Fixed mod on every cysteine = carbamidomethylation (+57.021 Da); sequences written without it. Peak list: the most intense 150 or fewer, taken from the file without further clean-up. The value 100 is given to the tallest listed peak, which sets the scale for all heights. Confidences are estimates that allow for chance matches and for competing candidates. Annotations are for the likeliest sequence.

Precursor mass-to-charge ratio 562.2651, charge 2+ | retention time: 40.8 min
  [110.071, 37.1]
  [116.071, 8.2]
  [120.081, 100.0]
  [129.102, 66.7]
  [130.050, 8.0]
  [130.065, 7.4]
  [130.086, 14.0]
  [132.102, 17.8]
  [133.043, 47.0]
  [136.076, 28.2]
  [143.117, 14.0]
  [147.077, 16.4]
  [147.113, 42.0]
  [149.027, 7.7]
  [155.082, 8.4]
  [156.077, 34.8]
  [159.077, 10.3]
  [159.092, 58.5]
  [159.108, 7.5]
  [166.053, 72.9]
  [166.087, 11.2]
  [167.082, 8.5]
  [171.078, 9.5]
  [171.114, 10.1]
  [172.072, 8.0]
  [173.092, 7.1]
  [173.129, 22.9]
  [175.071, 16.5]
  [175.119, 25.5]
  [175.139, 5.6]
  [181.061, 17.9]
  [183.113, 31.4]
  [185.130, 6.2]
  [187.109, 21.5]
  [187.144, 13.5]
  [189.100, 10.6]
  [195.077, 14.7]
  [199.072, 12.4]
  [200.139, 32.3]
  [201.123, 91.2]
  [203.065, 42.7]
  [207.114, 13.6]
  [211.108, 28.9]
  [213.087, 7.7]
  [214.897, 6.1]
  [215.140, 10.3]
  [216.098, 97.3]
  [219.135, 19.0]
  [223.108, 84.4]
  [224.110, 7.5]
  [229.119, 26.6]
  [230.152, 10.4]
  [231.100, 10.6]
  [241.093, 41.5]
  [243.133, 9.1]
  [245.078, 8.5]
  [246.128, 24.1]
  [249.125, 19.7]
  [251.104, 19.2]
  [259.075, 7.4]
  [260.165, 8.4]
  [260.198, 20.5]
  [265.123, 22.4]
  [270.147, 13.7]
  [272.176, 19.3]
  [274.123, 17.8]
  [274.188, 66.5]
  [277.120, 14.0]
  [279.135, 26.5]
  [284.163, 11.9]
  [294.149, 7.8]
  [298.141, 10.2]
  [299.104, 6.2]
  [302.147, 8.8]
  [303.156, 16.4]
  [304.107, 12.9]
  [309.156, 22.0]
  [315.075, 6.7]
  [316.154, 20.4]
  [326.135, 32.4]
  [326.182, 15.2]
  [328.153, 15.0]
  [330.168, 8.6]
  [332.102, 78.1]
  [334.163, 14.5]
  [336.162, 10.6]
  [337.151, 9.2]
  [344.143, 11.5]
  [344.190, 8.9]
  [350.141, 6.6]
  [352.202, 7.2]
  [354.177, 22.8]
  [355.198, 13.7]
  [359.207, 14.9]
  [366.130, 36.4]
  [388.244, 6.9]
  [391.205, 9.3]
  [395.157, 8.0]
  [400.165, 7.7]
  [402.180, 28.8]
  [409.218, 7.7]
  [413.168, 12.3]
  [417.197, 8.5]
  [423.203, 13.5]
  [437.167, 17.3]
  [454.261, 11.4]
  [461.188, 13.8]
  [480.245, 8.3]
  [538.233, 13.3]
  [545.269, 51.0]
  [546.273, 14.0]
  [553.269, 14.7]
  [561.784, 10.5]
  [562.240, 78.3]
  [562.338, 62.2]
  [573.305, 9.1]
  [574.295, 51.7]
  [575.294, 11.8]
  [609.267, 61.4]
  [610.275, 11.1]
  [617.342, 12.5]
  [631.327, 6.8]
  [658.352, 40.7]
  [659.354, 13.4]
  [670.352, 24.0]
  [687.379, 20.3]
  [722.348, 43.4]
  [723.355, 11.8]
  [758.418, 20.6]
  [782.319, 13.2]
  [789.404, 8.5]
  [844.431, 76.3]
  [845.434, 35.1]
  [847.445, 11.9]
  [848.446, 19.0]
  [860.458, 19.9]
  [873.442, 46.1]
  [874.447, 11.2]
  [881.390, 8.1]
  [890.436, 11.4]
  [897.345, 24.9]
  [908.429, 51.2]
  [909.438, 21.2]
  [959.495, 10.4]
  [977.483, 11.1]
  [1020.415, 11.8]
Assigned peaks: 175.119 y1 +R, 423.203 y3 +TM[Oxidation], 538.233 y4 +D, 609.267 y5 +A, 722.348 y6 +I, 908.429 y7 +W, 216.098 b2 +SQ, 402.180 b3 +W, 359.207 y3-CH4SO, 545.269 y5-CH4SO, 658.352 y6-CH4SO, 844.431 y7-CH4SO, 199.072 b2-NH3, 159.092 W immonium, 546.273 y5-CH4SO iso1, 610.275 y5 iso1, 659.354 y6-CH4SO iso1, 723.355 y6 iso1, 845.434 y7-CH4SO iso1, 909.438 y7 iso1
Putative peptide: SQWIADTM[Oxidation]R (0.99)
Molecular formula: C47H74N14O16S | Mass error: +2.5 ppm | Matched intensity: 21% | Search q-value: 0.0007 | Peptide ends: one end was not made by the enzyme

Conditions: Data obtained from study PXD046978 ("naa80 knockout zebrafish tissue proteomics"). The biological material was derived from Danio rerio. Tissue lysis in NP-40 buffer, reduction/alkylation, protein aggregation capture on magnetic beads, trypsin/LysC digestion, C18 desalting; nanoLC 50 cm C18, 195 min gradient, Orbitrap Exploris 480 DDA Top15 HCD. Sample details: material: gut; genotype: wild type. The protease used was trypsin. MS2 spectra: HCD, acquired on Orbitrap Exploris 480.